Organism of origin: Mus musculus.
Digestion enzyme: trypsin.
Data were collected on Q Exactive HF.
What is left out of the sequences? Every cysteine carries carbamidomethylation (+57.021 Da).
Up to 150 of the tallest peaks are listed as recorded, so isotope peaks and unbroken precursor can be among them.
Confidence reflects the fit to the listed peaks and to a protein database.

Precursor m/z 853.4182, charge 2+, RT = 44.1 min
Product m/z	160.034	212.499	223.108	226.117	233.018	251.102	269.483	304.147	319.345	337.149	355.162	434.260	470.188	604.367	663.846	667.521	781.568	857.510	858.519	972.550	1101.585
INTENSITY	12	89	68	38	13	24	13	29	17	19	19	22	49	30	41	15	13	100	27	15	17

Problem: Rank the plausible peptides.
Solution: SYEPQEDPGVK[Acetyl]SVTK
Reliability: near certain, 99%
Alternatives: none

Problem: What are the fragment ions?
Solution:
y8: 857.510
a2: 223.108
internal PQED: 470.188
y12 2+: 663.846
internal PQ: 226.117
y5: 604.367
y8 13C: 858.519
b2: 251.102
y4: 434.260
internal EPQ-H2O: 337.149
internal EPQ: 355.162
y10: 1101.585
y9: 972.550

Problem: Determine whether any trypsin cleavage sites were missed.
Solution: Zero.

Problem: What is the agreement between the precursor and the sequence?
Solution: Compared with the calculated m/z (853.4176), the error amounts to +0.7 ppm.

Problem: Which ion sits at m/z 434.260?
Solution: Ion: y4. m/z: 434.260. Corresponds to the last 4 residues (SVTK), charge 1+.